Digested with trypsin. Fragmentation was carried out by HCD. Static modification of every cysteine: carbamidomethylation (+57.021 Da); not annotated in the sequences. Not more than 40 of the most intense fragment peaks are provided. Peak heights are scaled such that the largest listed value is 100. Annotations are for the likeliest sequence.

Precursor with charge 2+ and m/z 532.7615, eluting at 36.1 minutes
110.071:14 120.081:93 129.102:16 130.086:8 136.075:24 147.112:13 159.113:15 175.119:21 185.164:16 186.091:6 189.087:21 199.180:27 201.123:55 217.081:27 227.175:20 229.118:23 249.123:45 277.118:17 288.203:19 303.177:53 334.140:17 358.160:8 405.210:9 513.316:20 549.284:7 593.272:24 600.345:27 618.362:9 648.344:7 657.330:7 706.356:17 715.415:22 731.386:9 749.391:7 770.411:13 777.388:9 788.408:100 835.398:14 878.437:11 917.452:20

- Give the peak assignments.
  120.08 → imm(F)
175.12 → y1
249.12 → a2
277.12 → b2
303.18 → y2
334.14 → b3
513.32 → y4
600.35 → y5
731.39 → y6
788.41 → y7
917.45 → y8

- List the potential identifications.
  FEGMSPLQR 0.99

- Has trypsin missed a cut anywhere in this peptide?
  No site was missed.

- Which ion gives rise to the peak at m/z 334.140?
  Ion b3 is the peak at m/z 334.140: the first 3 residues (FEG), charge 1+.

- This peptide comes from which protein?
  BolA-like protein 1 (Bola1, Q9D8S9, Mus musculus), residues 77 to 85.

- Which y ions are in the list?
  y1, y2, y4, y5, y6, y7 and y8.